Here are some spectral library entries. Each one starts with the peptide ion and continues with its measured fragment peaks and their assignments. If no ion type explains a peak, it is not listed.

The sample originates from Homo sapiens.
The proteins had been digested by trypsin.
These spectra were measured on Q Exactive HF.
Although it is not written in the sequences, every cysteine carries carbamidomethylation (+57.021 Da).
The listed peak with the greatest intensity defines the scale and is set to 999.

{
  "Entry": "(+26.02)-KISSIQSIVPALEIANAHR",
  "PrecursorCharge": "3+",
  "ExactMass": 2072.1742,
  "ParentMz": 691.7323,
  "ms2": {"1091.593": [999, "y10"], "169.097": [352, "int PA"], "568.299": [337, "y5"], "810.417": [297, "y7"], "681.380": [256, "y6"], "770.435": [254, "b7"], "376.718": [246, "b7-H2O++"], "752.426": [232, "b7-H2O"], "883.520": [227, "b8"], "497.258": [211, "y4"], "923.500": [207, "y8"], "546.303": [200, "y10++"], "282.181": [125, "int PAL"], "982.592": [108, "b9"], "994.527": [108, "y9"], "175.119": [100, "y1"], "865.510": [84, "b8-H2O"], "411.223": [83, "int PALE"], "141.103": [79, "int PA-CO"], "155.119": [75, "b1"], "683.409": [68, "b6"], "793.384": [65, "y7-NH3"], "555.352": [62, "b5"], "101.072": [53, "immonium Q"], "385.722": [52, "b7++"]}
}
Assignment confidence: highly likely

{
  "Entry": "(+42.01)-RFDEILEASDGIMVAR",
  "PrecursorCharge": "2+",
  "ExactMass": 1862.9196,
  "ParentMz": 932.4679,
  "ms2": {"646.369": [999, "y6"], "1218.566": [524, "b10"], "461.214": [429, "b3"], "175.119": [371, "y1"], "923.464": [359, "p-H2O++"], "1403.720": [236, "y13"], "919.462": [226, "y9"], "923.954": [226, "p-NH3++"], "1161.591": [226, "y11"], "590.258": [196, "b4"], "1048.503": [179, "y10"], "945.466": [164, "b7"], "1388.664": [84, "b12"], "1274.674": [84, "y12"], "816.414": [82, "b6"], "573.230": [72, "b4-NH3"], "199.120": [71, "b1"], "1665.814": [64, "y15"], "1689.821": [62, "b15"], "848.431": [53, "y8"], "104.053": [51, "immonium M"]}
}
Assignment confidence: highly likely